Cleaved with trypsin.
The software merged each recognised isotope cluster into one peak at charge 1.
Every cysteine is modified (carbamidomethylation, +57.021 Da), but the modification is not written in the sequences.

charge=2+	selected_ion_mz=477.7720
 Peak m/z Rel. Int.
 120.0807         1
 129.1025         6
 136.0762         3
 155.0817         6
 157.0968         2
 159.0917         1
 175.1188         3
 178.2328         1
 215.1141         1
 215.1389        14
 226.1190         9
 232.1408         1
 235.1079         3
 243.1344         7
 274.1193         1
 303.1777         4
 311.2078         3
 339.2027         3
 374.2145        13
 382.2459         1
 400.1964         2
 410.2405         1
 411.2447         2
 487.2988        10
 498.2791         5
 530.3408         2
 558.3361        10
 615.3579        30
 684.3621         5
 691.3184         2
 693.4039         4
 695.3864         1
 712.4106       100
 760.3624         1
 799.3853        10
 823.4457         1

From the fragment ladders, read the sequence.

A precursor at m/z 477.7720 with charge 2+ means a neutral mass of 953.529 Da.

y series (read from the C-terminus; start 19.018, water plus a proton):
y1 175.1188: +156.1010 = R
y2 232.1408: +57.0220 = G
y3 303.1777: +71.0369 = A
y4 374.2145: +71.0368 = A
y5 487.2988: +113.0843 = L/I
y6 558.3361: +71.0373 = A
y7 615.3579: +57.0218 = G
y8 712.4106: +97.0527 = P
From the last y ion to the intact peptide (MH+): 242.13 = possibly E + L/I, or K + N (order not shown)

Result: [242.13 Da]PGALAAGR, incomplete where a mass is shown. Read L as L or I.

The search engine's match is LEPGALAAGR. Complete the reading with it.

The gap of 242.13 is LE, calculated 242.127.
Peptide mass: 953.529 Da (calculated).

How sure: 0.99
Annotated peaks:
155.0817: int PG
175.1188: y1
215.1141: y2-NH3
215.1389: a2
226.1190: int PGA
232.1408: y2
243.1344: b2
303.1777: y3
339.2027: int PGAL
374.2145: y4
410.2405: int PGALA
487.2988: y5
558.3361: y6
615.3579: y7
695.3864: y8-NH3
712.4106: y8
823.4457: y9-H2O